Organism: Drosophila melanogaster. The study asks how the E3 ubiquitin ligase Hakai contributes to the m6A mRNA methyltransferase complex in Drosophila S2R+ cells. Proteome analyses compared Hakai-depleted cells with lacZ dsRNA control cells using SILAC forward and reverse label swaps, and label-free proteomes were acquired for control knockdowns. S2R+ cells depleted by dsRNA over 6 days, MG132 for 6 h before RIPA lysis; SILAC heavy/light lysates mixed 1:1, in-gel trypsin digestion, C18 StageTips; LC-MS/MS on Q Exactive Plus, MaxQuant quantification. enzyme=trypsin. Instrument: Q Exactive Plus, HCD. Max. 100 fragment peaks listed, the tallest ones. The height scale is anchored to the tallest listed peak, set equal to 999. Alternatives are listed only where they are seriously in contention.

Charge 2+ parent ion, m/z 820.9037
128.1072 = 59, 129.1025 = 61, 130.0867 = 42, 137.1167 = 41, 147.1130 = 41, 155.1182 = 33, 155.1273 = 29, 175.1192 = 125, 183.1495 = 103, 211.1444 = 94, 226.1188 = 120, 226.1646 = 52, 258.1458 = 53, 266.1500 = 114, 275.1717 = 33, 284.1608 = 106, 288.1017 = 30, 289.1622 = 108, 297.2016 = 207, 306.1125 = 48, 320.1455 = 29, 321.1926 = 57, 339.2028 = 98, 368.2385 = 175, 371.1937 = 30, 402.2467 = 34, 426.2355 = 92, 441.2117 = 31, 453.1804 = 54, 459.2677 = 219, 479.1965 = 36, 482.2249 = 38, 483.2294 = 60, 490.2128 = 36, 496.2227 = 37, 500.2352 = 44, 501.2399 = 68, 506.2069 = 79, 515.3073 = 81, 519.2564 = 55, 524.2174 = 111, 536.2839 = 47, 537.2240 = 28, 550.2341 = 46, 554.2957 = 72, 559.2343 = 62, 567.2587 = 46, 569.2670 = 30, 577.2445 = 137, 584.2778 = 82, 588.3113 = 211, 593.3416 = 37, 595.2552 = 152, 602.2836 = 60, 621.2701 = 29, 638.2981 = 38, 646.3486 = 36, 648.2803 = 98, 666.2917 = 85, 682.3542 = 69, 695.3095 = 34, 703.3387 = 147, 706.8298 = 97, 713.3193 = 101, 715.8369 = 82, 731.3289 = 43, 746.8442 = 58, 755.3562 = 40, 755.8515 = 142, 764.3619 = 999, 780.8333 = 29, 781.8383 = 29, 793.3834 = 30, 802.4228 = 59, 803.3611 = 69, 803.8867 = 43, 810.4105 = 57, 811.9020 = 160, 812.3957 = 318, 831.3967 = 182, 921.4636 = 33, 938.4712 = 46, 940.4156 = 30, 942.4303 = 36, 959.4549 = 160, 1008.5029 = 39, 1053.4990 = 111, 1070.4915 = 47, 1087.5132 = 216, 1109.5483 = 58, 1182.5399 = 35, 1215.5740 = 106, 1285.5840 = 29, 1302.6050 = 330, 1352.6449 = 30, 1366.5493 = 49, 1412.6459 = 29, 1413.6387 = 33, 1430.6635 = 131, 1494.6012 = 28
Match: LPQSQQQQDEGLNR (confidence 0.99)
Molecular formula: C66H109N23O26
Monoisotopic mass: 1639.7914 Da
Precursor mass error: +0.9 ppm
Intensity explained: 59%
Organism: Drosophila melanogaster
Observed mass: 1639.793 Da
Fragment matches:
y1: 175.1192
a2: 183.1495
b2: 211.1444
int PQ: 226.1188
y2: 289.1622
b3-H2O: 321.1926
b3: 339.2028
y3: 402.2467
b4: 426.2355
int PQSQ: 441.2117
y4: 459.2677
b5-H2O: 536.2839
b5: 554.2957
int PQSQQ: 569.2670
y5: 588.3113
b6: 682.3542
y6: 703.3387
y12-H2O++: 706.8298
y12++: 715.8369
y13-H2O++: 755.3562
y13-NH3++: 755.8515
y13++: 764.3619
b7-NH3: 793.3834
b7: 810.4105
prec-H2O++: 811.9020
prec-NH3++: 812.3957
y7: 831.3967
b8: 938.4712
y8-NH3: 942.4303
y8: 959.4549
b9: 1053.4990
y9-NH3: 1070.4915
y9: 1087.5132
b10: 1182.5399
y10: 1215.5740
y11-NH3: 1285.5840
y11: 1302.6050
b12: 1352.6449
y12-H2O: 1412.6459
y12-NH3: 1413.6387
y12: 1430.6635